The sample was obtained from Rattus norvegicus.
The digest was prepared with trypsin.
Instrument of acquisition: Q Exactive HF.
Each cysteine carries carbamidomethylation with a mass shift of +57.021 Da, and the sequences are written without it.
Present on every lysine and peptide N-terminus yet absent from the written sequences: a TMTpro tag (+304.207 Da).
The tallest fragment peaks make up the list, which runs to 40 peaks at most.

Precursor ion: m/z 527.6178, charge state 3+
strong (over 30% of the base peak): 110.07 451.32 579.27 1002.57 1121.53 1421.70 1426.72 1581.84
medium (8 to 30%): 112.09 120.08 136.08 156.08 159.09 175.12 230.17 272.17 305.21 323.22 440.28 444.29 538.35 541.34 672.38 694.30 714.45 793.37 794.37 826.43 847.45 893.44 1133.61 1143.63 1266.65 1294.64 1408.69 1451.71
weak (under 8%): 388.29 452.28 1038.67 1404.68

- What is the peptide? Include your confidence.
  RPMVVDMCIR (prob. 99%)

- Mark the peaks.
  m/z 579.27: y4
m/z 1002.57: b6
m/z 175.12: y1
m/z 694.30: y5
m/z 541.34: b2-NH3
m/z 305.21: intact tag
m/z 672.38: b3-NH3
m/z 793.37: y6
m/z 1133.61: b7
m/z 112.09: immonium R-NH3

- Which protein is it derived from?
  N-chimaerin (Chn1, P30337), residues 156 to 165; it is shared, with other genes numbering 3.